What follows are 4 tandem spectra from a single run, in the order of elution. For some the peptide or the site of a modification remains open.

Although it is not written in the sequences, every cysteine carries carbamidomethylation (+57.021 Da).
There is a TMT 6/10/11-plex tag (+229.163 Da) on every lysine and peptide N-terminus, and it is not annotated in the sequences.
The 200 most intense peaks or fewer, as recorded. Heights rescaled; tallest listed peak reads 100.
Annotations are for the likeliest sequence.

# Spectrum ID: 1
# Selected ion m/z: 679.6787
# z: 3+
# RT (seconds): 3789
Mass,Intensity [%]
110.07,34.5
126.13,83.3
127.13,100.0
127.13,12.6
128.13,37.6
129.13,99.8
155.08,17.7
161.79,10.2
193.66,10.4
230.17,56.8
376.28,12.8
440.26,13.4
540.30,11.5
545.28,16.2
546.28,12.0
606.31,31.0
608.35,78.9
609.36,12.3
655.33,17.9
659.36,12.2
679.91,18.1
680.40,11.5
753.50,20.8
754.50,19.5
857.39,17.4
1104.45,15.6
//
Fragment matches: y4 = 440.26, y6 = 608.35, b2 = 540.30, b3 = 655.33, b5 = 857.39, b7 = 1104.45, cleaved tag = 230.17, reporter ion = 126.13, reporter ion = 127.13, reporter ion = 127.13, reporter ion = 128.13, reporter ion = 129.13, y6+i = 609.36
Best match: YFDSDCSLVLPAPPAR
Reliability: 0.90
Mass error: -4.8 ppm
From protein: Uncharacterized protein LOC393348 (zgc:64106, A0A8M1PEE4)
Position in protein: 289-304

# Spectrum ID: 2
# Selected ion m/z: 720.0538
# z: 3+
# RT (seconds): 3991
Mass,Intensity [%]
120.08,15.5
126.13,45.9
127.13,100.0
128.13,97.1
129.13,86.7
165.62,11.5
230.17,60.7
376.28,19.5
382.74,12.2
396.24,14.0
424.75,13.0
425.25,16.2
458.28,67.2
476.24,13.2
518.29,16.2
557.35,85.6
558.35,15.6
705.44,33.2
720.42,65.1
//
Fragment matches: y1 = 376.28, y4 = 705.44, b2 = 458.28, b3 = 557.35, b5(2+) = 396.24, b6(2+) = 424.75, immonium F = 120.08, cleaved tag = 230.17, reporter ion = 126.13, reporter ion = 127.13, reporter ion = 128.13, reporter ion = 129.13, b3+i = 558.35
Best match: LDVPHGMPTFESIEK
Reliability: 0.90
Mass error: -6.9 ppm
From protein: Plasminogen receptor (KT) (plgrkt, Q499A2)
Position in protein: 121-135

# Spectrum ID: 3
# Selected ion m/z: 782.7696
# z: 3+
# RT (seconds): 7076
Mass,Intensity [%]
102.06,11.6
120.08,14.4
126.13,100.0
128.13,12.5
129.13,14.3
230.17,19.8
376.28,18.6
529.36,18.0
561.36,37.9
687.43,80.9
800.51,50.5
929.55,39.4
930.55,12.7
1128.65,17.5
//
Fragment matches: y1 = 376.28, y3 = 561.36, b3 = 529.36, b5 = 687.43, b6 = 800.51, b7 = 929.55, b9 = 1128.65, immonium E = 102.06, cleaved tag = 230.17, reporter ion = 126.13, reporter ion = 128.13, reporter ion = 129.13, b7+i = 930.55
Best match: SVITGLEQALVGVCEGQK
Reliability: 0.90
Mass error: -6.8 ppm
From protein: peptidylprolyl isomerase (fkbp11, Q7ZZA3)
Position in protein: 85-102

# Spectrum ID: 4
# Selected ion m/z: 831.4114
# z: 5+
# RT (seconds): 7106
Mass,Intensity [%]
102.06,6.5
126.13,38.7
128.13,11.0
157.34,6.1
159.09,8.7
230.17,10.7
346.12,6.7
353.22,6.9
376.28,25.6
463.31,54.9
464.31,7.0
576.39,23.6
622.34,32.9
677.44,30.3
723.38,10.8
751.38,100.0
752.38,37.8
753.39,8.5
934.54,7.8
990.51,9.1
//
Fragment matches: y1 = 376.28, y2 = 463.31, y3 = 576.39, y4 = 677.44, y6 = 934.54, b4 = 622.34, b5 = 751.38, b8 = 990.51, a5 = 723.38, internal SEE = 346.12, internal PVGV = 353.22, immonium E = 102.06, immonium W = 159.09, cleaved tag = 230.17, reporter ion = 126.13, reporter ion = 128.13, y2+i = 464.31, b5+i = 752.38, b5+2i = 753.39
Best match: GTSFEPAAADGGSSTSEEVSPSAPVGVSEWLEQTLSK
Reliability: 0.60

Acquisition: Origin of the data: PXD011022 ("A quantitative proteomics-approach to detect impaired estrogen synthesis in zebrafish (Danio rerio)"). The origin of the sample is Danio rerio. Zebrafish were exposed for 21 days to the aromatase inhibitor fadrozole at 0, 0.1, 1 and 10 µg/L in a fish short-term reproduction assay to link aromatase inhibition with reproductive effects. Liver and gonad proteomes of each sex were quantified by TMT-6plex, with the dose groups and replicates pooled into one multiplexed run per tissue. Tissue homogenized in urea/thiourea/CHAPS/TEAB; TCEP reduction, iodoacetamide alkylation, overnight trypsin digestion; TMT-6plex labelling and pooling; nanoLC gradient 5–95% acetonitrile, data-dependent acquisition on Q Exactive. Recorded for this sample: material: liver; time: 21 days exposure. Digested with trypsin. Spectra from Q Exactive.